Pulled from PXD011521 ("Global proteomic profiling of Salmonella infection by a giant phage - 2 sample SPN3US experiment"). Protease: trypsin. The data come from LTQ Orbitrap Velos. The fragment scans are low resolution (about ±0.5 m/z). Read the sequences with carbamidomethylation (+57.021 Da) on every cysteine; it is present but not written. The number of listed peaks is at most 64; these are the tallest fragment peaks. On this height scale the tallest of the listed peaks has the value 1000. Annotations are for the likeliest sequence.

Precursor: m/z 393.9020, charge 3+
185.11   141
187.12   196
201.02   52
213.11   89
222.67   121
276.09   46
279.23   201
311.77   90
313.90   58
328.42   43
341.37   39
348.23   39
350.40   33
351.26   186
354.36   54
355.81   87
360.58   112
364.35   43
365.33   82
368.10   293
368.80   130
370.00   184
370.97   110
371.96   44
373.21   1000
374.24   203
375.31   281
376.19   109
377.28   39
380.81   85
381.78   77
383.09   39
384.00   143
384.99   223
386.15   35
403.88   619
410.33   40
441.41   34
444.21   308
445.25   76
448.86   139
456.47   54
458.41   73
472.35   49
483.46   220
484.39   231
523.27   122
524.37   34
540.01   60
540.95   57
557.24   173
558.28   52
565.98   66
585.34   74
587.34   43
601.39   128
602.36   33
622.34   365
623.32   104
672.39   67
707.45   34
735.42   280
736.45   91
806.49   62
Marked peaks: 187.12 b2, 222.67 b5^2, 279.23 b6^2, 368.80 y6^2, 373.21 b4 or y3, 403.88 b8^2 or y7^2, 444.21 b5, 445.25 b5+i, 557.24 b6, 558.28 b6+i
Match: VSGEALLHLLK
Confidence in the match: uncertain, 50%
Alternatives: something else, uncertain, 50%
Measured neutral mass: 1178.684 Da